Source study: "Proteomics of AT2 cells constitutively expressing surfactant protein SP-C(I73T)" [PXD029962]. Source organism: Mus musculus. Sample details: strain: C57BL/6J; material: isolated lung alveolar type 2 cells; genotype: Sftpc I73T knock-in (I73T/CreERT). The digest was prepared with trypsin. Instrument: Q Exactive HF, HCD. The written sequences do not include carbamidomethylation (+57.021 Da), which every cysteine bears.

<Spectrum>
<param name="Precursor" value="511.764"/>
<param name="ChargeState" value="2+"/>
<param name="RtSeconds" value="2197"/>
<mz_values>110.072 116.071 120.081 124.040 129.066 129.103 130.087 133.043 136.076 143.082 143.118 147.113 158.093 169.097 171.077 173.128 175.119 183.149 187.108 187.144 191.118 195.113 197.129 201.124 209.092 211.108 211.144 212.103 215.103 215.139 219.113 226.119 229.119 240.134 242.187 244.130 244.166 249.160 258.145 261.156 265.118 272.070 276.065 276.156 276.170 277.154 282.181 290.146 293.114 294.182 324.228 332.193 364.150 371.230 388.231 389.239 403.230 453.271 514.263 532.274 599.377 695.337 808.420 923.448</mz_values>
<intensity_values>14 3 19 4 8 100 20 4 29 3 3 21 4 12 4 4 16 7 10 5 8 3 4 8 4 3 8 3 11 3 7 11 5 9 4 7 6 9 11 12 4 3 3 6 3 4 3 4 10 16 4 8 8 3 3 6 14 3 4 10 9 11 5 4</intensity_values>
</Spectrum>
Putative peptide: VDLYEAANK (confidence 0.99)
Mods: none
Elemental formula: C45H71N11O16
Explained intensity: 48%
Cleavages seen: 8 of 8
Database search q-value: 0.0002
From protein: Prostaglandin E synthase 2 (Ptges2, Q8BWM0)
Position in protein: 304-312
Protein's organism: Mus musculus
Observed mass: 1021.513 Da
Order not shown by the fragments: none
Ions assigned:
147.113  y1+
261.156  y2+
332.193  y3+
403.230  y4+
532.274  y5+
695.337  y6+
808.420  y7+
923.448  y8+
215.103  b2+
129.103  y1-H2O+
130.087  y1-NH3+
244.130  y2-NH3+
514.263  y5-H2O+
187.108  a2+
364.150  internal YEA
136.076  imm. Y